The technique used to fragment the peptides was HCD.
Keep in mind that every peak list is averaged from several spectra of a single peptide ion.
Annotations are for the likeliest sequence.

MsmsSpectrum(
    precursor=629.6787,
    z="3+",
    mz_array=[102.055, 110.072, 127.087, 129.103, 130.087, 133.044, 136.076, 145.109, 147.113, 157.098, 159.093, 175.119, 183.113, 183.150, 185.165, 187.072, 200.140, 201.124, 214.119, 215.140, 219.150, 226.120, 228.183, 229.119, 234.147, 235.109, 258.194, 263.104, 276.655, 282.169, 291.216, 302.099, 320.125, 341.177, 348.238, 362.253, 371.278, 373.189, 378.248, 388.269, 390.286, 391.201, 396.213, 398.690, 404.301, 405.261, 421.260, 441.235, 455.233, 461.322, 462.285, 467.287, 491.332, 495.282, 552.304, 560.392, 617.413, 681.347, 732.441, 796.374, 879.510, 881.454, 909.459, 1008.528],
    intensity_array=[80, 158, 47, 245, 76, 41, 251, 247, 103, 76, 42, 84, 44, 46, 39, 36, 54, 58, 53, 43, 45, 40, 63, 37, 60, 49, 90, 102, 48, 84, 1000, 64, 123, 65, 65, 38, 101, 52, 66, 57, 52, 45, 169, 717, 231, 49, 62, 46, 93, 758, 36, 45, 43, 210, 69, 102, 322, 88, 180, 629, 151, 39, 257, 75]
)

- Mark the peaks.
  102.055 = immonium E; 110.072 = immonium H; 129.103 = int VG-CO; 145.109 = tag ion; 157.098 = int VG; 187.072 = int GE; 201.124 = int DL-CO; 214.119 = int NV; 229.119 = int DL; 235.109 = int FD-CO; 263.104 = int FD; 276.655 = b4++; 282.169 = b1; 291.216 = y1; 302.099 = int GED; 320.125 = int FDG; 341.177 = b5++; 396.213 = b2; 398.690 = b6++; 404.301 = y2; 455.233 = b7++; 461.322 = y3; 467.287 = a3; 495.282 = b3; 552.304 = b4; 560.392 = y4; 617.413 = y5; 681.347 = b5; 732.441 = y6; 796.374 = b6; 879.510 = y7; 881.454 = a7; 909.459 = b7; 1008.528 = b8

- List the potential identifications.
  {"(itraq4)-HNVGEDLVFDGVGLK(itraq4)": 0.99}

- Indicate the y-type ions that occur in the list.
  y1, y2, y3, y4, y5, y6 and y7.

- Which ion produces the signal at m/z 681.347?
  m/z 681.347 = b5; the first 5 residues (HNVGE), charge 1+.